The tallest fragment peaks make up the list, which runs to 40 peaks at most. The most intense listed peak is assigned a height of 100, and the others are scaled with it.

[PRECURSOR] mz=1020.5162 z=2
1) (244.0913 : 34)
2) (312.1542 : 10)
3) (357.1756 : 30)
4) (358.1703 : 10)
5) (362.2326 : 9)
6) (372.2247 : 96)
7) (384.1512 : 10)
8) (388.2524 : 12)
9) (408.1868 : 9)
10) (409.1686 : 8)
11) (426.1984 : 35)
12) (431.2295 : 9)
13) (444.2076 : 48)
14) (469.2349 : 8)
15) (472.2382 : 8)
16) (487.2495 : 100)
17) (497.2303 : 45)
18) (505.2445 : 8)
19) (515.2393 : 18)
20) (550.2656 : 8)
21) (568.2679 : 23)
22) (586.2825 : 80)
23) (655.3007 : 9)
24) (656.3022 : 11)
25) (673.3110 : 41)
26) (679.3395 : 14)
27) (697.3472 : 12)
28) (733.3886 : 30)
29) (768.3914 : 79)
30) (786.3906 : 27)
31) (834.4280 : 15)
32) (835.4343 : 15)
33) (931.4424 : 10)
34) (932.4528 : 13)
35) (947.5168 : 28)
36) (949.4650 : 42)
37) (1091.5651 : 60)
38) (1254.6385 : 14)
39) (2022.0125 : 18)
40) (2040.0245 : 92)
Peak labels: 244.0913 is b2 | 312.1542 is int(VDP) | 357.1756 is b3 | 372.2247 is y3 | 426.1984 is b4-H2O | 444.2076 is b4 | 469.2349 is y4-H2O | 487.2495 is y4 | 497.2303 is b5-H2O | 515.2393 is b5 | 568.2679 is b6-H2O | 586.2825 is b6 | 655.3007 is b7-H2O | 673.3110 is b7 | 733.3886 is y6 | 768.3914 is b8-H2O | 786.3906 is b8 | 834.4280 is y7 | 835.4343 is y7 isotope | 931.4424 is b9-H2O | 932.4528 is b9-NH3 | 947.5168 is y8 | 949.4650 is b9 | 1091.5651 is y10 | 1254.6385 is y11 | 2040.0245 is prec
ID: DQISAASLYGSLTFVDPQK
How sure: 99%
Modified residues: none
Elemental formula: C91H142N22O31
Bonds covered: 13 of 18
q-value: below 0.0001
Protein match: Dipeptidyl aminopeptidase B (DAP2, P18962)
Organism: Saccharomyces cerevisiae
Residues whose order the peaks leave open: D1-Q2, G10-S11, F14-V15, P17-K19

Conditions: The sample originates from Saccharomyces cerevisiae. Sample conditions: strain: BY4741; material: isolated vacuoles; genotype: vps35 deletion; time: stationary phase. The digest was prepared with trypsin. Mass spectrometer: timsTOF Pro.